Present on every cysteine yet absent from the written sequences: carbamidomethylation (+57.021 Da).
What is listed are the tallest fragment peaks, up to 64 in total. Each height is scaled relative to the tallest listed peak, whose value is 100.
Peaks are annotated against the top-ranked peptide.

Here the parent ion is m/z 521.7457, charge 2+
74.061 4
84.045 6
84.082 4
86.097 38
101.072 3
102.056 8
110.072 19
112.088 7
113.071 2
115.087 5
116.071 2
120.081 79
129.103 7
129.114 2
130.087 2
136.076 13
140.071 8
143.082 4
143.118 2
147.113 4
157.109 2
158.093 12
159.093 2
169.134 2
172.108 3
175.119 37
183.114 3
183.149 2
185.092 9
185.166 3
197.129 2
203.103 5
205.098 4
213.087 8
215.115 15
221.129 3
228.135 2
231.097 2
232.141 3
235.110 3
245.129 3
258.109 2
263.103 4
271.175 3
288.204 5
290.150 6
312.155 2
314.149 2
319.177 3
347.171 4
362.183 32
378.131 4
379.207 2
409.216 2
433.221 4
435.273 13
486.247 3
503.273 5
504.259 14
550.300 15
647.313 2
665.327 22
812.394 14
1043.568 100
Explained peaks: 175.119 y1 +R, 288.204 y2 +L, 435.273 y3 +F, 550.300 y4 +D, 665.327 y5 +D, 812.394 y6 +F, 231.097 b2 +ET, 157.109 y1-H2O, 158.093 y1-NH3, 271.175 y2-NH3, 647.313 y5-H2O, 213.087 b2-H2O, 102.056 a1, 203.103 a2, 235.110 int FD-CO, 263.103 int FD, 378.131 int FDD, 74.061 T immonium, 84.045 E-H2O immonium, 86.097 L/I immonium, 112.088 R-NH3 immonium, 120.081 F immonium, 129.114 R immonium
First choice: ETFDDFLR (0.99)
Modifications: none; Molecular formula: C47H67N11O16; Calculated monoisotopic mass: 1041.4767 Da; Mass error: +0.1 ppm; Intensity explained: 48%; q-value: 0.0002; Source protein: Beta-phosphoglucomutase (SRIMR7_21565, A0ABY3Z439)

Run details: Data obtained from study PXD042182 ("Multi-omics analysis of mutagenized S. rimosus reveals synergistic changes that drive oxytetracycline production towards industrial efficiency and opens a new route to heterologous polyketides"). Taxon: Streptomyces rimosus subsp. rimosus. Sample details: material: cells. The proteins underwent trypsin digestion. MS used: Q Exactive HF. The software merged each recognised isotope cluster into one peak at charge 1.